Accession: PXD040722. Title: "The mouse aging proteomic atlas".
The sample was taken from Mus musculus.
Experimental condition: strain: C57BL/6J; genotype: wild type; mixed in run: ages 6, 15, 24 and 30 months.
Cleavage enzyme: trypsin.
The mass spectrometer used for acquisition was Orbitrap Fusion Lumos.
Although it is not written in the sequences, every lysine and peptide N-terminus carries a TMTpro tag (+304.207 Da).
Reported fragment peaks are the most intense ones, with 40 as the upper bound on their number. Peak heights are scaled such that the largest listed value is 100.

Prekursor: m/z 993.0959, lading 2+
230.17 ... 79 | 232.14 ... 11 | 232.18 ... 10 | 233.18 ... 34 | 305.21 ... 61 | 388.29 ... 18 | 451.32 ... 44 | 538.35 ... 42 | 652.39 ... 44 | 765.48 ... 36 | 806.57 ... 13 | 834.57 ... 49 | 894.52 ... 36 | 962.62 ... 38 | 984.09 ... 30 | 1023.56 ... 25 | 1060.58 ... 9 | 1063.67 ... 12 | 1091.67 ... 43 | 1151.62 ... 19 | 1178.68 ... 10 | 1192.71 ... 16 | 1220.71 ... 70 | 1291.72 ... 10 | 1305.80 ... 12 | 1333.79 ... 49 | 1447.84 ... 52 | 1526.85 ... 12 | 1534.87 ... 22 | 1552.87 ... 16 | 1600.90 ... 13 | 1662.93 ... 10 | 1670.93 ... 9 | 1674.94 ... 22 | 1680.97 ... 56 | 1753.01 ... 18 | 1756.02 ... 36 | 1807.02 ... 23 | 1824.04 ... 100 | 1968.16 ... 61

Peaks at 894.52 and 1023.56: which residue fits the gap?
Spacing 129.04 -> glutamate (E), residue mass 129.04.

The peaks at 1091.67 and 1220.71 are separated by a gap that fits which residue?
gap=129.04; residue=glutamate (E); residue mass=129.04

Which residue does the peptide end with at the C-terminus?
K = lysine.

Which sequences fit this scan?
PKQEELNSK
Match probability: 99%

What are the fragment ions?
305.21  whole tag
451.32  y1
538.35  y2
652.39  y3
765.48  y4
806.57  a2
834.57  b2
894.52  y5
962.62  b3
984.09  precursor-H2O 2+
1023.56  y6
1063.67  a4
1091.67  b4
1151.62  y7
1192.71  a5
1220.71  b5
1305.80  a6
1333.79  b6
1447.84  b7
1534.87  b8

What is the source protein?
Myosin light chain 3 (Myl3, P09542), residues 108 to 116.

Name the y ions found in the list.
y1, y2, y3, y4, y5, y6 and y7.

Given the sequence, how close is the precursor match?
Taking 993.0960 as the calculated m/z, the error equals -0.1 ppm.

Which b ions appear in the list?
b2, b3, b4, b5, b6, b7 and b8.